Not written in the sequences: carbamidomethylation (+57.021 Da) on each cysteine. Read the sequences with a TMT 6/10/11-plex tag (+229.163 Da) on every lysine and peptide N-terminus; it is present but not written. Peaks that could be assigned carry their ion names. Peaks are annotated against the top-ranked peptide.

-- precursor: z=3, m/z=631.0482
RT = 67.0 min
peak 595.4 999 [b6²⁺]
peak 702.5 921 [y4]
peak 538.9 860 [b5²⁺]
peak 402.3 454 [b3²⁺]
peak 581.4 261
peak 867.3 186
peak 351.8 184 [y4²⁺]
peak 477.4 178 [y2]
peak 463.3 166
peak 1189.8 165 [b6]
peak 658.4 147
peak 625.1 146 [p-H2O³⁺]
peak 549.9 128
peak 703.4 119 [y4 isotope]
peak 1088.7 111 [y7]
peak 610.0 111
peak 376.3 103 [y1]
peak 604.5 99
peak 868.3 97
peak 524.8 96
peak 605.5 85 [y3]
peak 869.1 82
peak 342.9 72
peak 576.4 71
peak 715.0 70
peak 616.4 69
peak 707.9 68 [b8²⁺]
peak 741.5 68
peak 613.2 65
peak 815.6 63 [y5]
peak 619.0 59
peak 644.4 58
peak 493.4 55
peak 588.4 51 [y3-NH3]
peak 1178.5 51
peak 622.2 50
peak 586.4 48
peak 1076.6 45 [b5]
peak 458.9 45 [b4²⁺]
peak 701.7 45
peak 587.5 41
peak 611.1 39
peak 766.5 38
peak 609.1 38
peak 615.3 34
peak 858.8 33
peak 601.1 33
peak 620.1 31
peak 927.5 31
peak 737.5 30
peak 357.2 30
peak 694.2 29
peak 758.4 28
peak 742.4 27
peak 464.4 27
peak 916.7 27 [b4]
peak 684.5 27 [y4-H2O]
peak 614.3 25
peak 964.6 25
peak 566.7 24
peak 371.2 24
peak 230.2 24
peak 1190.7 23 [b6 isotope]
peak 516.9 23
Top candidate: KTDICIPQTK [99%]
Mods: only the fixed ones
Molecular formula: C75[13C]12H150N17[15N]3O23S
Precursor mass error: +0.6 ppm
Share of listed intensity explained: 63%
Backbone bonds with an ion: 7 of 9
Protein match: Calmegin (CLGN, O14967)
Protein positions: 507-516
Precursor neutral mass: 1890.123 Da
Residues whose order the peaks leave open: K1-D3

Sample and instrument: Source species: Homo sapiens. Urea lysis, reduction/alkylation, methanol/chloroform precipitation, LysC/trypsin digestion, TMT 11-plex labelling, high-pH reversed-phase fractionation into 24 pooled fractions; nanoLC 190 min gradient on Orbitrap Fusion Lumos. The proteins were cleaved with trypsin. Fragmentation: CID; instrument: Orbitrap Fusion Lumos. Fragment tolerance: 0.5 m/z.